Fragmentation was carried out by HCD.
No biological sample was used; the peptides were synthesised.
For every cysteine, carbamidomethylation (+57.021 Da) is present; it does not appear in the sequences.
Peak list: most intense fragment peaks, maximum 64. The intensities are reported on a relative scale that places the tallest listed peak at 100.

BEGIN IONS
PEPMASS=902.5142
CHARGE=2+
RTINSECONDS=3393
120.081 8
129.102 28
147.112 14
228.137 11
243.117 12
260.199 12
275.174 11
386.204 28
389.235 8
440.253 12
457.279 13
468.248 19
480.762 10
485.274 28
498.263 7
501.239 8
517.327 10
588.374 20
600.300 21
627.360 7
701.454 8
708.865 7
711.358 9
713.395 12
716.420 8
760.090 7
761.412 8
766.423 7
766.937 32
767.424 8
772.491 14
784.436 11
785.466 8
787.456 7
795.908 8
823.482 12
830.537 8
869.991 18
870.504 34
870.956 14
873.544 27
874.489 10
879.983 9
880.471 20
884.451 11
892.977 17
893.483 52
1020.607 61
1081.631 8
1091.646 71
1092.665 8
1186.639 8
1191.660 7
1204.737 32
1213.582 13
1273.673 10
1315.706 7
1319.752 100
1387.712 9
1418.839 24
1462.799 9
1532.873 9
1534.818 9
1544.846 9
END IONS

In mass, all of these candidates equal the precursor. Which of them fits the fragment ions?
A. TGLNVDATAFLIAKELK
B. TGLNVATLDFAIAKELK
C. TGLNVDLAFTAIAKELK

Pick C, TGLNVDLAFTAIAKELK.

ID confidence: confident
Ion assignments: 120.081 = imm(F), 129.102 = y1-H2O, 147.112 = y1, 228.137 = int(LN), 260.199 = y2, 386.204 = b4, 389.235 = y3, 457.279 = a5, 468.248 = b5-NH3, 485.274 = b5, 517.327 = y4, 588.374 = y5, 600.300 = b6, 701.454 = y6, 713.395 = b7, 766.423 = b8-H2O, 766.937 = y14(2+), 772.491 = y7, 784.436 = b8, 823.482 = y15(2+), 873.544 = y8, 1020.607 = y9, 1091.646 = y10, 1204.737 = y11, 1319.752 = y12, 1418.839 = y13, 1532.873 = y14, 1544.846 = b15